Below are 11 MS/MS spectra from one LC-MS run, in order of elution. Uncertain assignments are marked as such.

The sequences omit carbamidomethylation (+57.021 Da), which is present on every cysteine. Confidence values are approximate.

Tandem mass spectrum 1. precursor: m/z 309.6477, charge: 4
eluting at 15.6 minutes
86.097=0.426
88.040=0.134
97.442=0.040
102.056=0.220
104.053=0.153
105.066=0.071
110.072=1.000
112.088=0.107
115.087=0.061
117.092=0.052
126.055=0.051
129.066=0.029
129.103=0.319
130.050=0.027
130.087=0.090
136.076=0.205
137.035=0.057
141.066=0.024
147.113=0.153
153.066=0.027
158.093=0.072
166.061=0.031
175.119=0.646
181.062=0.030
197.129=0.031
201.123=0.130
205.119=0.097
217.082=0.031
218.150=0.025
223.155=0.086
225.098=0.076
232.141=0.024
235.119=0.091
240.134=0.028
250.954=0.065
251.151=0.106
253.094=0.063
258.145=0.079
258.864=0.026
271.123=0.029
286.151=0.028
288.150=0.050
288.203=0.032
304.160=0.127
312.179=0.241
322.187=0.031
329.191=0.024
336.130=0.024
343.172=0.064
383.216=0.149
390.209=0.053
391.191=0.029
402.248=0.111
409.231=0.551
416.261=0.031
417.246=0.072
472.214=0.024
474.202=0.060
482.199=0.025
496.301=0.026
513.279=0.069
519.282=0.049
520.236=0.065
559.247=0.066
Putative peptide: MRADESHPHR
Conf.: 90%
Modifications: none
Calculated mass: 1234.5625 Da
Bonds covered: 4 of 9
Neutral mass: 1234.562 Da
Fragment annotation:
88.040	immonium D
102.056	immonium E
104.053	immonium M
110.072	immonium H
112.088	immonium R-NH3
158.093	y1-NH3
175.119	y1
205.119	y3(2+)
217.082	int ES
225.098	int SH
235.119	int HP
271.123	b2-NH3
288.150	b2
312.179	y2
343.172	int RAD
409.231	y3
472.214	int RADE

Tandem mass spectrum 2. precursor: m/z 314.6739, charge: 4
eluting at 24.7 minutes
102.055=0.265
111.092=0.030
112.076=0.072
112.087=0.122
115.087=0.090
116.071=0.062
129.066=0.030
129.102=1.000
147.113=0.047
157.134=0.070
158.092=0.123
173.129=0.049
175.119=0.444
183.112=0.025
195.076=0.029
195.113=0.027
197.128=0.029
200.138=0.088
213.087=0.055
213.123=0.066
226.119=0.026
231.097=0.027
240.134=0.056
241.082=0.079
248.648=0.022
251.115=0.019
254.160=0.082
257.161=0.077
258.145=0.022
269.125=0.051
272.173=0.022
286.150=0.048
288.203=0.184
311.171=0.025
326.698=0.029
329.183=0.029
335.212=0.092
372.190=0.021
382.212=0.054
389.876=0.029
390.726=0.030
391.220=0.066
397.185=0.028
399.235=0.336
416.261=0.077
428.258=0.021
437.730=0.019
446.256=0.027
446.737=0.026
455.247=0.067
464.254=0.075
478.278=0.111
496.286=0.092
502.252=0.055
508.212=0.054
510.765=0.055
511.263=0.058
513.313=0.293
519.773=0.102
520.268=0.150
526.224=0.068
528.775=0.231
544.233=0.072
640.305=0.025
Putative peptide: AKEEERPQIR
Conf.: 99%
Modifications: none
Calculated mass: 1254.6680 Da
Bonds covered: 7 of 9
Neutral mass: 1254.666 Da
Fragment annotation:
102.055	immonium E
112.087	immonium R-NH3
158.092	y1-NH3
175.119	y1
183.112	b2-NH3
200.138	b2
226.119	int PQ
240.134	int KE-H2O
248.648	y4-NH3(2+)
254.160	int RP
257.161	y4(2+)
258.145	int KE
286.150	int ER
288.203	y2
311.171	b3-H2O
326.698	y5-NH3(2+)
329.183	b3
335.212	y5(2+)
372.190	b6(2+)
390.726	y6-H2O(2+)
391.220	y6-NH3(2+)
399.235	y3-NH3
416.261	y3
455.247	y7-H2O(2+)
464.254	y7(2+)
496.286	y4-NH3
511.263	int ERPQ
513.313	y4
519.773	y8-H2O(2+)
528.775	y8(2+)
544.233	int EEER

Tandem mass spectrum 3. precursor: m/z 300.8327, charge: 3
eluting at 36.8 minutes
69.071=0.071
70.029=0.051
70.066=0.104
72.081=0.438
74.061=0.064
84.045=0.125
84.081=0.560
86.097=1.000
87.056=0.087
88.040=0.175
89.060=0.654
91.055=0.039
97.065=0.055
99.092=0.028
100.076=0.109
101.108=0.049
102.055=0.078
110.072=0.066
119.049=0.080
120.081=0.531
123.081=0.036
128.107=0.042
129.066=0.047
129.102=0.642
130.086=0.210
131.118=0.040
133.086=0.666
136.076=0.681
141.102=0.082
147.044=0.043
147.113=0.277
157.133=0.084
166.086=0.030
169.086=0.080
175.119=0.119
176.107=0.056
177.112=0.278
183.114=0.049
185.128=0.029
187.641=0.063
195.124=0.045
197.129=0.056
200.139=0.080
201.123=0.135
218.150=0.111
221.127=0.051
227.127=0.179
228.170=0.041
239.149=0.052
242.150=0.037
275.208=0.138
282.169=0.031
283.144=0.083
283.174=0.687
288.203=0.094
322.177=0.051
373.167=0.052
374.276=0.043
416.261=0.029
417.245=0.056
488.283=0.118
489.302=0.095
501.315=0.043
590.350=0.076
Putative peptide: YFTDVKK
Conf.: 98%
Modifications: none
Calculated mass: 899.4753 Da
Bonds covered: 5 of 6
Neutral mass: 899.476 Da
Fragment annotation:
72.081	immonium V
74.061	y1(2+)
84.081	immonium K-NH3
88.040	immonium D
101.108	immonium K
120.081	immonium F
129.102	y1-H2O
130.086	y1-NH3
136.076	immonium Y
147.113	y1
187.641	y3(2+)
275.208	y2
283.144	a2
374.276	y3
489.302	y4
590.350	y5

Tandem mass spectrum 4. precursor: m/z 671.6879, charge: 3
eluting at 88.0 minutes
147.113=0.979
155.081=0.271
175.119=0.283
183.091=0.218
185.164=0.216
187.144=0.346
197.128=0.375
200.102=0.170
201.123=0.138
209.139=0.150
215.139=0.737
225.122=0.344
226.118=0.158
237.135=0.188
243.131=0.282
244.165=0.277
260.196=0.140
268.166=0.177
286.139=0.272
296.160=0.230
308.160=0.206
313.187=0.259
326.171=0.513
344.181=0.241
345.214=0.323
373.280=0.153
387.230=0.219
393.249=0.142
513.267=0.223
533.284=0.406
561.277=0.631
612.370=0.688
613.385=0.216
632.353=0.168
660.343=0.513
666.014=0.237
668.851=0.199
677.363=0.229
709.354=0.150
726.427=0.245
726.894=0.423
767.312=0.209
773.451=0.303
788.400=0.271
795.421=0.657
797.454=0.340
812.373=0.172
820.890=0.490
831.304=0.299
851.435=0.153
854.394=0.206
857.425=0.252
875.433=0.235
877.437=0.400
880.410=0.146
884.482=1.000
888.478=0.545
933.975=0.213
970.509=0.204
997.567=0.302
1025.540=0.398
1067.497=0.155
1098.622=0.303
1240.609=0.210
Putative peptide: [-17.0265]-QLAQHVQSLHDERDLIK
Conf.: 99%
Modifications: cyclisation to pyroglutamate on the N-terminus
Calculated mass: 2012.0439 Da
Bonds covered: 13 of 16
Neutral mass: 2012.042 Da
Fragment annotation:
147.113	y1
187.144	y3(2+)
197.128	a2
200.102	int AQ
201.123	int SL
209.139	int HV-CO
225.122	b2
237.135	int HV
260.196	y2
268.166	a3
296.160	b3
313.187	int LAQ
373.280	y3
387.230	y6(2+)
513.267	y8(2+)
533.284	a5
561.277	b5
632.353	a6
660.343	b6
666.014	precursor-NH3(3+)
668.851	y11-NH3(2+)
677.363	y11(2+)
726.894	y12(2+)
773.451	y6
788.400	b7
795.421	y13(2+)
812.373	b14-NH3(2+)
820.890	b14(2+)
857.425	b8-H2O
875.433	b8
877.437	b15(2+)
888.478	y7
933.975	b16(2+)
970.509	b9-H2O
1025.540	y8
1240.609	b11

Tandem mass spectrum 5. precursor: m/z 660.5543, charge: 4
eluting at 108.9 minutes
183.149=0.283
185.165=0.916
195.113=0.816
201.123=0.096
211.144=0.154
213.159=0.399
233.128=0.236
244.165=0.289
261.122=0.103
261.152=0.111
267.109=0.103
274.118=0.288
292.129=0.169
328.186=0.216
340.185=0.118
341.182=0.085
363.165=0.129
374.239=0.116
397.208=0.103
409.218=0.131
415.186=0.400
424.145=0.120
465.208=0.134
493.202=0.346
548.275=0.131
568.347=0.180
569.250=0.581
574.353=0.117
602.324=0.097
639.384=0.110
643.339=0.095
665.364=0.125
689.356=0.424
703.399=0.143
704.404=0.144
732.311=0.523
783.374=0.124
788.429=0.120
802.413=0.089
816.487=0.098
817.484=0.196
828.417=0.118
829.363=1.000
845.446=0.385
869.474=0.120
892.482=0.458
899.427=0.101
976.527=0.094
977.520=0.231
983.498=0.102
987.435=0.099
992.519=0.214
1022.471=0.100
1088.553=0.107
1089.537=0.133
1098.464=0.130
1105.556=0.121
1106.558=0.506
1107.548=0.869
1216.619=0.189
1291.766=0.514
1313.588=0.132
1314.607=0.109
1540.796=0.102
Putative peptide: GSFALDSPHHYTPIEGTPYCFSR
Conf.: 90%
Modifications: only the fixed ones
Calculated mass: 2638.1911 Da
Bonds covered: 8 of 22
Neutral mass: 2638.188 Da
Fragment annotation:
274.118	b3-H2O
292.129	b3
340.185	int PIE
363.165	b4
397.208	int PIEG
409.218	y3
415.186	y6(2+)
569.250	y4
732.311	y5
829.363	y6
987.435	y8
1098.464	y9-H2O
1313.588	b12
Another precursor seems to contribute: LVECLETVLNK, charge 2, m/z 659.36; its peaks: b2 213.159, y3 374.239, y5 574.353, y6 703.399, y7 816.487, y9 1105.556

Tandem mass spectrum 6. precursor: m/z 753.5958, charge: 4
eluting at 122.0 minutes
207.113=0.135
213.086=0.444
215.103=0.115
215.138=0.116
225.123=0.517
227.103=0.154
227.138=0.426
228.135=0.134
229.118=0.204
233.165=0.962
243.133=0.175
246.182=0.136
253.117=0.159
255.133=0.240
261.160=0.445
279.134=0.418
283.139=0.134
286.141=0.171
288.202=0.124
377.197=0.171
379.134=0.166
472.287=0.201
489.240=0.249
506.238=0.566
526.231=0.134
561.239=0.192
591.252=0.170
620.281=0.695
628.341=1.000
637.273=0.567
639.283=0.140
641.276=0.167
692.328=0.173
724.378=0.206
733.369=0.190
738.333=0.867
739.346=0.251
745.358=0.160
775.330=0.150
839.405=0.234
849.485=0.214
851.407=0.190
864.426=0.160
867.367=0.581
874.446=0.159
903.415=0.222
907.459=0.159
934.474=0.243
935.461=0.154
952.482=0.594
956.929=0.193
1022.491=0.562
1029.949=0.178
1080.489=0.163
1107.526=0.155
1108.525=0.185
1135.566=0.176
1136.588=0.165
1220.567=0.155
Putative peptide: ELDDISLTPDPEPTHEDPNYLMANER
Conf.: 60%
Other possibilities: something unlisted - 40%
Neutral mass: 3010.354 Da
Fragment annotation:
215.138	a2
225.123	b2-H2O
243.133	b2
489.240	y4
620.281	y5
733.369	y6
956.929	y16(2+)
1107.526	y9
1108.525	y9 isotope

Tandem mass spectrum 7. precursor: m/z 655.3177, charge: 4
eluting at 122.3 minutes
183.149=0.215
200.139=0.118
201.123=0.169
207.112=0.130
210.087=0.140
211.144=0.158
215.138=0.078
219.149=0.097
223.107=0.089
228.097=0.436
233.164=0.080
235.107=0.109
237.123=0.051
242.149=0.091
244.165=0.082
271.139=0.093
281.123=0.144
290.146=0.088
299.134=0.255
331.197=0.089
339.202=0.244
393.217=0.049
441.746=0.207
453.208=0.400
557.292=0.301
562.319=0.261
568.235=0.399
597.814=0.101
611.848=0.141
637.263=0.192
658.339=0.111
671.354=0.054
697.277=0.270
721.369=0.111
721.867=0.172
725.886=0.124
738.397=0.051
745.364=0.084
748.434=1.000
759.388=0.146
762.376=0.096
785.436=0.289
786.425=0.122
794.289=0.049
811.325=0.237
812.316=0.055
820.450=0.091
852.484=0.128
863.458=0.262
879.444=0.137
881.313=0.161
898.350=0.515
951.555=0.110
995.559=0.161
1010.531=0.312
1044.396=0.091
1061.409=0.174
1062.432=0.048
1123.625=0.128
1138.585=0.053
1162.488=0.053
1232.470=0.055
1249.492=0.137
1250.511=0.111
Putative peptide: KIHFSTAPIQVFSTYSNEDYDR
Conf.: 99%
Modifications: none
Calculated mass: 2617.2449 Da
Bonds covered: 13 of 21
Neutral mass: 2617.242 Da
Fragment annotation:
290.146	y2
339.202	int PIQ
393.217	b7(2+)
441.746	b8(2+)
453.208	y3
562.319	b10(2+)
568.235	y4
611.848	b11(2+)
697.277	y5
785.436	b7
794.289	y6-NH3
811.325	y6
898.350	y7
995.559	b9
1044.396	y8-NH3
1061.409	y8
1123.625	b10
1232.470	y10-NH3
1249.492	y10

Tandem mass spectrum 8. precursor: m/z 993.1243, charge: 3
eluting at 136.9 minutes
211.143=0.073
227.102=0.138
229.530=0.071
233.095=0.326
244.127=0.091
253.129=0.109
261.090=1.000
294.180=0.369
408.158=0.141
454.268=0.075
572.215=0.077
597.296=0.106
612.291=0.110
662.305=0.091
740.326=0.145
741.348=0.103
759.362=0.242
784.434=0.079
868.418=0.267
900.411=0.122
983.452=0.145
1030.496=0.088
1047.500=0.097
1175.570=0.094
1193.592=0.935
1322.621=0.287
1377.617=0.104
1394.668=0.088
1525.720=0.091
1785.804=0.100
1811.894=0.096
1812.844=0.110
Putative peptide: MEFPEQEKFPSSFAEPLDKGEMEFK
Conf.: 90%
Modifications: none
Calculated mass: 2976.3561 Da
Bonds covered: 8 of 24
Neutral mass: 2976.351 Da
Fragment annotation:
211.143	int PL
227.102	int PE
233.095	a2
244.127	int DK
261.090	b2
294.180	y2
408.158	b3
454.268	int PLDK
597.296	y10(2+)
740.326	y6
759.362	int PEQEKF
868.418	y7
983.452	y8
1175.570	y10-H2O
1193.592	y10
1322.621	y11

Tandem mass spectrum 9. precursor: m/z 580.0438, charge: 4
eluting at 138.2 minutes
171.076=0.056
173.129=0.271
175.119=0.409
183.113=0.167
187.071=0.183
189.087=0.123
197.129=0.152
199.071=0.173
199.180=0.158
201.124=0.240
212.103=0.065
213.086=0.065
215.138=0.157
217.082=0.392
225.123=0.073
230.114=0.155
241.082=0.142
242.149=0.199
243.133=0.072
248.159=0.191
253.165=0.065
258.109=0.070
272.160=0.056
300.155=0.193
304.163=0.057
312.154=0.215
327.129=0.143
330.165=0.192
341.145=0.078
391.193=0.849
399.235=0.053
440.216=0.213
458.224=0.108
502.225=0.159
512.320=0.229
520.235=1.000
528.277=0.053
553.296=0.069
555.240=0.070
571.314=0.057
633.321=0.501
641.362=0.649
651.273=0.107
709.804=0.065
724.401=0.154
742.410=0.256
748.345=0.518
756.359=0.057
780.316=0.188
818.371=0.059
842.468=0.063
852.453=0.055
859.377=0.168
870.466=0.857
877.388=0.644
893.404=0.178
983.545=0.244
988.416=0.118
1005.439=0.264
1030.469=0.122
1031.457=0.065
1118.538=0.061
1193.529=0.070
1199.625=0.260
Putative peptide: IRELETQISELQEDLESER
Conf.: 99%
Modifications: none
Calculated mass: 2316.1445 Da
Bonds covered: 15 of 18
Neutral mass: 2316.146 Da
Fragment annotation:
173.129	int IS-CO
175.119	y1
183.113	int IS-H2O
189.087	int SE-CO
199.071	int SE-H2O
201.124	int IS
212.103	int TQ-H2O
215.138	int EL-CO
217.082	int SE
225.123	int EL-H2O
230.114	int TQ
242.149	int QI
243.133	int EL
253.165	b2-NH3
258.109	int QE
304.163	y2
312.154	int ISE-H2O
330.165	int ISE
391.193	y3
399.235	b3
458.224	int QISE
502.225	y4-H2O
512.320	b4
520.235	y4
528.277	int RELE
633.321	y5
641.362	b5
724.401	b6-H2O
742.410	b6
748.345	y6
842.468	a7
852.453	b7-H2O
859.377	y7-H2O
870.466	b7
877.388	y7
983.545	b8
988.416	y8-NH3
1005.439	y8
1118.538	y9
1199.625	b10
Another precursor seems to contribute: DALLSALSIQNYHLECNETK, charge 4, m/z 580.54; its peaks: b2 187.071, y2 248.159, b3 300.155, y5 651.273, y6 780.316, y7 893.404, y8 1030.469, y9 1193.529

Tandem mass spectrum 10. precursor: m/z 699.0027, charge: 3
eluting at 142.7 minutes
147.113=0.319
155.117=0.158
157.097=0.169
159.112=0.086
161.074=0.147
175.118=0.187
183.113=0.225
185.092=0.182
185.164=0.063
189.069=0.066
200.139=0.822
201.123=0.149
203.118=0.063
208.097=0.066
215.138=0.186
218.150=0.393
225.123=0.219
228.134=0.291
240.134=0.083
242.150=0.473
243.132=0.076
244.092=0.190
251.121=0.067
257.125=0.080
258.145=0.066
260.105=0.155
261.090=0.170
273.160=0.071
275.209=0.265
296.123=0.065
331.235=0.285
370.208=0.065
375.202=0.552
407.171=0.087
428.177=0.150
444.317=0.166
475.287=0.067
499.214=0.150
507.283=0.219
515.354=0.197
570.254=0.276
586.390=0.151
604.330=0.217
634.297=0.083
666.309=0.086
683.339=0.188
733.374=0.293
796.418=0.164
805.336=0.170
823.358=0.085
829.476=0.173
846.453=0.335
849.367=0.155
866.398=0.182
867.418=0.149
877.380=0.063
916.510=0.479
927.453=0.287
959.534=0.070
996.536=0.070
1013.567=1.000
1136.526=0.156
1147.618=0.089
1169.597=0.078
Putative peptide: NLFMQMGMEPSENAAIIAK
Conf.: 99%
Modifications: none
Calculated mass: 2093.9948 Da
Bonds covered: 12 of 18
Neutral mass: 2093.986 Da
Fragment annotation:
147.113	y1
157.097	int PS-CO
161.074	int MG-CO
185.092	int PS
189.069	int MG
200.139	a2
201.123	y2-NH3
218.150	y2
228.134	b2
244.092	int EN
257.125	int NAA
260.105	int MQ
261.090	int ME
331.235	y3
370.208	int NAAI
375.202	b3
407.171	int FMQ
428.177	int PSEN
444.317	y4
499.214	int PSENA
507.283	y10(2+)
515.354	y5
570.254	int PSENAA
586.390	y6
634.297	b5
805.336	b7-NH3
829.476	y8
916.510	y9
996.536	y10-NH3
1013.567	y10

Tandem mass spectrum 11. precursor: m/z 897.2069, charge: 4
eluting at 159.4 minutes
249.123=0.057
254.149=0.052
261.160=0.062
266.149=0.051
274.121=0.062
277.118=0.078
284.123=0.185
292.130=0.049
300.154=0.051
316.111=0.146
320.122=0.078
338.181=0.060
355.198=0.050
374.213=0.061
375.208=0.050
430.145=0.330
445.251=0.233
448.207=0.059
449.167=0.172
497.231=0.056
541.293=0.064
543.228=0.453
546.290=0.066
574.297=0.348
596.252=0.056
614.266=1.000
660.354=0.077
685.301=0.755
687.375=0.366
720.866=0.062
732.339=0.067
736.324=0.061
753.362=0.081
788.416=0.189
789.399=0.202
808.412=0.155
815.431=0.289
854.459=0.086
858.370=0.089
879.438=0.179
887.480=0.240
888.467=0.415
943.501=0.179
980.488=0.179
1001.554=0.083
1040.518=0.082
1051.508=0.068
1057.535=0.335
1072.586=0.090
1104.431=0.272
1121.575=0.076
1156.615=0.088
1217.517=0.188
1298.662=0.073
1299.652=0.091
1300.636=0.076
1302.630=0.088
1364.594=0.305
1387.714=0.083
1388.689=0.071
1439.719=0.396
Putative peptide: SLSGTLTELDDKLSSGLTSGALPDAVNQQLEAAQR
Conf.: 90%
Modifications: none
Calculated mass: 3584.8170 Da
Bonds covered: 11 of 34
Neutral mass: 3584.798 Da
Fragment annotation:
284.123	int PDA
374.213	y3
445.251	y4
497.231	int PDAVN
541.293	b6-H2O
574.297	y5
660.354	b7
687.375	y6
789.399	b8
815.431	y7
943.501	y8
1040.518	y9-NH3
1057.535	y9
1156.615	y10
1439.719	y13

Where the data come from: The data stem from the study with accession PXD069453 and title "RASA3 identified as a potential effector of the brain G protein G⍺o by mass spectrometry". Material from Mus musculus was analysed. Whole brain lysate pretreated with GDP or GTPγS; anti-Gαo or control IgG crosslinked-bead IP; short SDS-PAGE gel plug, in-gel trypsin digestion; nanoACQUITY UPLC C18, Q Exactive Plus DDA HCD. Digest: trypsin. MS used: Q Exactive Plus.